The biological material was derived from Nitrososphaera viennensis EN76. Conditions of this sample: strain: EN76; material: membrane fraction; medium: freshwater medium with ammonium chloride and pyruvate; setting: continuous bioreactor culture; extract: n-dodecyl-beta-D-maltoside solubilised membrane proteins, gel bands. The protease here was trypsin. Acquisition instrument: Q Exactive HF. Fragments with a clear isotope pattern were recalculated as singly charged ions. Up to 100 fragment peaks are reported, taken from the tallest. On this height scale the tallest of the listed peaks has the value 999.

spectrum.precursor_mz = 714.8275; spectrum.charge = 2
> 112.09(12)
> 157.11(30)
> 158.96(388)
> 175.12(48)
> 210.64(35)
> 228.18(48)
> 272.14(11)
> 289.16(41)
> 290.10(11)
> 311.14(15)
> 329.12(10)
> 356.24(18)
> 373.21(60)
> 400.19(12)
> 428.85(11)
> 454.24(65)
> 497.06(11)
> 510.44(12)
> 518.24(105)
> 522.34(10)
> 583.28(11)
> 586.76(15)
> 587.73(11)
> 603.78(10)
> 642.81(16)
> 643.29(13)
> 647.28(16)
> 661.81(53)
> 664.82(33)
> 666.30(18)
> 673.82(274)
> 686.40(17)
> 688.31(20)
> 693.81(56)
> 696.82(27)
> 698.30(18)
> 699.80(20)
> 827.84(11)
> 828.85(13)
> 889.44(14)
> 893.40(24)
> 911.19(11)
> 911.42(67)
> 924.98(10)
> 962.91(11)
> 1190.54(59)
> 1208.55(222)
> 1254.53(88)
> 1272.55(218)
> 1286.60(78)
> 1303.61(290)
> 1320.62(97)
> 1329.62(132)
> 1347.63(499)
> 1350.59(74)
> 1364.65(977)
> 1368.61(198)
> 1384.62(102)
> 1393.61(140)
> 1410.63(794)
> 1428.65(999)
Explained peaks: 175.12 is y1; 289.16 is y2; 911.42 is y8; 1272.55 is y11; 518.24 is b4; 647.28 is b5; 1254.53 is b11; 157.11 is y1-H2O; 272.14 is y2-NH3; 893.40 is y8-H2O; 1208.55 is y11-CH4SO; 454.24 is b4-CH4SO; 583.28 is b5-CH4SO; 1190.54 is b11-CH4SO; 228.18 is a2; 1428.65 is precursor; 112.09 is imm. R-NH3
Assignment: RVM(+15.99)DELAGTENR with a sodium ion in place of a proton (+21.982 Da) (unlocalised)
Confidence: tentative
Runners-up: n/a